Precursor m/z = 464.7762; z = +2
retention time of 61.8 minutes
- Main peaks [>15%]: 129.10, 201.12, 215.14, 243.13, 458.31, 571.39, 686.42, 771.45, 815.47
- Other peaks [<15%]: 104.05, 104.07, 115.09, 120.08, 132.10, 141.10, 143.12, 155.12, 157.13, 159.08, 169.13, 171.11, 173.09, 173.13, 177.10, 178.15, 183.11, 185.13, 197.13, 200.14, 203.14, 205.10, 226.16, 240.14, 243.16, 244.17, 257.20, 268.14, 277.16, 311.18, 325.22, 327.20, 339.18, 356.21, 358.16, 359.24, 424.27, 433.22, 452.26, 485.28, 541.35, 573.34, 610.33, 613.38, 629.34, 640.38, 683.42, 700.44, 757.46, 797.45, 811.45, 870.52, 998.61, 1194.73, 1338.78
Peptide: IEDLVARL [0.98]
Modified residues: none | Precursor mass error: -1.2 ppm | Species: Homo sapiens | Neutral mass: 927.538 Da | Residues whose order the peaks leave open: A6-R7
Assignments:
  686.42 y6
  815.47 y7
  215.14 a2
  243.13 b2
  571.39 y5
  458.31 y4
  358.16 b3
  359.24 y3
  132.10 y1
  797.45 b7

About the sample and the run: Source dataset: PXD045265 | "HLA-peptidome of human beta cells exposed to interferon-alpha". Sample: Homo sapiens. The spectra come from peptides that were not subjected to protease digestion. Recorded on Q Exactive HF.